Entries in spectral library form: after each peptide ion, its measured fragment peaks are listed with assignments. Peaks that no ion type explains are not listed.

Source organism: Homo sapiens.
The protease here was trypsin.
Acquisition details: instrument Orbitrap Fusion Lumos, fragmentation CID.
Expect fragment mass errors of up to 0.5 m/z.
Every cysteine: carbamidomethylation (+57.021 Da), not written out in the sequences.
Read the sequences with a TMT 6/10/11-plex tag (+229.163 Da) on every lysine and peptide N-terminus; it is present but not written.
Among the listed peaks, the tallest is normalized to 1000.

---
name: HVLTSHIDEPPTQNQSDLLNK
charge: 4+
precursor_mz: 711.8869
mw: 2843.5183
m_z: [376.34, 473.35, 490.40, 491.40, 567.07, 586.41, 600.52, 603.49, 604.44, 631.61, 643.38, 672.38, 679.80, 680.51, 748.45, 770.12, 779.24, 786.19, 824.21, 834.20, 842.98, 964.48, 1065.37, 1121.97]
intensity: [139, 91, 890, 186, 83, 81, 74, 396, 127, 789, 302, 261, 61, 80, 1000, 63, 139, 748, 248, 105, 125, 108, 218, 183]
label: ["y1", "y2-17", "y2", "y2 isotope", "b8(2+)", "y3-17", "b14(3+)", "y3", "y3 isotope", "b9(2+)", "b15(3+)", "b16(3+)", "b10(2+)", "b4", "b18(3+)", "b12-18(2+)", "b12(2+)", "b19(3+)", "b20(3+)", "b13-18(2+)", "b13(2+)", "b15(2+)", "b17(2+)", "b18(2+)"]
Posterior probability: 99%

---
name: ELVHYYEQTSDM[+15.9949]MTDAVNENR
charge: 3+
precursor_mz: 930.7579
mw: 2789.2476
m_z: [354.70, 436.27, 517.75, 532.33, 571.45, 582.40, 631.38, 646.39, 696.98, 702.43, 708.49, 731.54, 797.98, 817.52, 862.56, 871.53, 918.68, 987.53, 1034.65, 1045.08, 1049.55, 1080.60, 1121.36, 1130.17, 1163.66, 1187.20, 1196.62, 1251.69, 1291.75, 1308.70, 1311.67, 1398.65, 1499.74]
intensity: [182, 197, 141, 740, 350, 536, 301, 723, 308, 503, 516, 175, 782, 453, 166, 934, 499, 308, 208, 877, 401, 829, 166, 1000, 279, 248, 300, 382, 162, 193, 311, 593, 289]
label: ["b4(2+)", "b5(2+)", "b6(2+)", "y4", "b3", "b7(2+)", "y5", "b8(2+)", "b9(2+)", "y6", "b4", "b10-18(2+)", "b11(2+)", "y7", "b12-18(2+)", "b5 or b12(2+)", "y8", "b14(2+)", "b6", "b15(2+)", "y9", "b16(2+)", "b17-18(2+)", "b17(2+)", "b7", "b18(2+)", "y10", "b19(2+)", "b8", "b20(2+)", "y11", "y12", "y13"]
Posterior probability: 90%
Runners-up: ELVHYYEQTSDMM[+15.9949]TDAVNENR, probability 10%

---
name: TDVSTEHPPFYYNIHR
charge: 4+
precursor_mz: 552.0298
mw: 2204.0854
m_z: [312.22, 351.88, 425.32, 446.26, 500.48, 539.28, 540.32, 545.33, 587.65, 603.89, 671.29, 672.71, 702.48, 752.83, 834.33, 862.53, 863.55, 999.58]
intensity: [116, 73, 139, 118, 229, 354, 103, 47, 113, 212, 673, 96, 87, 1000, 202, 86, 50, 40]
label: ["y2", "y5(2+)", "y3", "b2", "b7(2+)", "y4", "y4 isotope", "b3", "y14(3+)", "y9(2+)", "b10(2+)", "y10(2+)", "y5", "b11(2+)", "b12(2+)", "b6", "b6 isotope", "b7"]
Posterior probability: 99%

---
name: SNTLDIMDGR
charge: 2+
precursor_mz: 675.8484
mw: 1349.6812
m_z: [215.10, 232.17, 460.34, 591.37, 645.45, 667.06, 706.38, 760.48, 873.56, 920.52, 1004.60, 1034.59, 1119.66, 1120.82]
intensity: [29, 326, 71, 722, 116, 274, 37, 903, 132, 28, 87, 36, 1000, 35]
label: ["y2-17", "y2", "y4-18", "y5", "b4", "precursor-18(2+)", "y6", "b5", "b6", "y8", "b7", "y9", "b8", "b8 isotope"]
Posterior probability: 99%